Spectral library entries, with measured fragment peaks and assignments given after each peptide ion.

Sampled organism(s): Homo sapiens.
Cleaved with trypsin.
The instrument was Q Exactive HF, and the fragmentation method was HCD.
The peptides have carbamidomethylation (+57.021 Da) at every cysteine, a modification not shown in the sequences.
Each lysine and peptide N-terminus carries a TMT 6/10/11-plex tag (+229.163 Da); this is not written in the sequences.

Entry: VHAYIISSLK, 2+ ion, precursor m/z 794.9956
110.0716(248) [immonium H]
173.1496(63)
175.1563(37)
176.1597(62)
181.1084(69) [internal-HA-CO]
186.1530(44)
188.1596(69)
208.7130(44)
209.1033(186) [internal-HA]
229.1670(39)
230.1702(999) [whole tag]
230.1761(53)
235.1076(37) [internal-AY]
248.1807(70)
301.2435(299) [a(1)]
329.2383(427) [b(1)]
348.1917(37) [internal-AYI]
354.1559(119)
372.1665(120) [internal-HAY]
376.2757(298) [y(1)]
438.3025(124) [a(2)]
457.2553(35)
466.2974(376) [b(2)]
485.2505(83) [internal-HAYI]
489.3596(107) [y(2)]
509.3398(66) [a(3)]
537.3346(304) [b(3)]
576.3919(124) [y(3)]
663.4235(283) [y(4)]
672.4027(87) [a(4)]
700.3976(291) [b(4)]
776.5077(207) [y(5)]
785.4865(55) [a(5)]
813.4820(183) [b(5)]
889.5914(128) [y(6)]
926.5656(72) [b(6)]
1052.6554(135) [y(7)]
1123.6918(90) [y(8)]
1260.7520(61) [y(9)]
1431.8590(43)
P(correct): 0.99